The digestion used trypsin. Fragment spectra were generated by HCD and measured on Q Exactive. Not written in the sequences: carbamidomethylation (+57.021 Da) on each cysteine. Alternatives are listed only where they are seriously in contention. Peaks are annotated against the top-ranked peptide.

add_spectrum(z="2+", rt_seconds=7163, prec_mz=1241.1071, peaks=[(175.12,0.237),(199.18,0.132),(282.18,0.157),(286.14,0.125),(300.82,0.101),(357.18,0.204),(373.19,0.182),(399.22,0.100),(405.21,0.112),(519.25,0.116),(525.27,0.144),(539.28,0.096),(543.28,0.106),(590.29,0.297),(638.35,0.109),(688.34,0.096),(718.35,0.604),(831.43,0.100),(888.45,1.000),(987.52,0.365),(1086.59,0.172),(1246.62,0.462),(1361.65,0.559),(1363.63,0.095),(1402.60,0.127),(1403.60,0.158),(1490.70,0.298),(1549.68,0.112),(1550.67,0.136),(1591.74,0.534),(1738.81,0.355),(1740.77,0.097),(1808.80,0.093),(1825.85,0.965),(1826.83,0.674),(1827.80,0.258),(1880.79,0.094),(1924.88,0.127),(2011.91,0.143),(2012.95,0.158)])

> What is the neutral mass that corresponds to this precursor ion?
Multiplying (m/z − 1.00728) by 2 gives a neutral mass of 2480.200 Da.

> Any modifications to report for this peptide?
Yes - deamidation on N12.

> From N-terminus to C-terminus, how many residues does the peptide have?
Length: 23 residues.

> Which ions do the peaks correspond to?
175.12 -> y1; 405.21 -> y3; 519.25 -> y4; 590.29 -> y5; 718.35 -> y6; 831.43 -> y7; 888.45 -> y8; 987.52 -> y9; 1086.59 -> y10; 1246.62 -> y11; 1361.65 -> y12; 1490.70 -> y13; 1591.74 -> y14; 1738.81 -> y15; 1825.85 -> y16; 399.22 -> b4; 1808.80 -> y16-NH3; 539.28 -> b6-H2O; 638.35 -> b7-H2O; 199.18 -> a2; 286.14 -> int LGD; 357.18 -> int LGDA

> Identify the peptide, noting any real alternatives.
LLGDASVSFTEN(deam)CVVGIQANTER
Confidence in the match: 99%

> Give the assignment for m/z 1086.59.
At m/z 1086.59: y10, corresponding to the last 10 residues (VVGIQANTER), charge 1+.

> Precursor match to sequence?
Against the calculated m/z of 1241.0999, the error is +5.8 ppm.

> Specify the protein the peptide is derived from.
Fumarate hydratase, mitochondrial (Fh, P14408), residues 419 to 441.